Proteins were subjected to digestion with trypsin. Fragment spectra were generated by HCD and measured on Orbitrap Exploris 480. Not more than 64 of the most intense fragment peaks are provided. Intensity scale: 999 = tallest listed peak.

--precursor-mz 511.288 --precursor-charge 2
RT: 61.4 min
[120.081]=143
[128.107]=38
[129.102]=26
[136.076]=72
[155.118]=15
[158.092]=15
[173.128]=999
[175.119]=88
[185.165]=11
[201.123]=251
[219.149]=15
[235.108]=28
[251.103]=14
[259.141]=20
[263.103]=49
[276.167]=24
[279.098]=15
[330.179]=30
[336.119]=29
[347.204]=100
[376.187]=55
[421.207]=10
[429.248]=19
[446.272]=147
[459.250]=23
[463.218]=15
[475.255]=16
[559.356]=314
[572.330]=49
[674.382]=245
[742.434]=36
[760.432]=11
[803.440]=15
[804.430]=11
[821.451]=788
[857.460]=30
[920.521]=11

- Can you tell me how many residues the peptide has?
  9 residues in total.

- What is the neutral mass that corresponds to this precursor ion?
  Take the m/z, subtract 1.00728, multiply what remains by 2, and you get 1020.561 Da.

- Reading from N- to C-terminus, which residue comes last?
  Arginine, i.e. R.

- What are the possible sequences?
  TVFDLVATR
ID confidence: 0.99
Alternative assignments: nothing close

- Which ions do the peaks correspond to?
  imm(F) = 120.08, y1-17 = 158.09, a2 = 173.13, y1 = 175.12, b2 = 201.12, int(FD-28) = 235.11, y2-17 = 259.14, int(FD) = 263.10, y2 = 276.17, b3-18 = 330.18, y3 = 347.20, int(FDL) = 376.19, y4-17 = 429.25, y4 = 446.27, b4 = 463.22, int(VFDL) = 475.26, y5 = 559.36, y6 = 674.38, y7-18 = 803.44, y7-17 = 804.43, y7 = 821.45, y8 = 920.52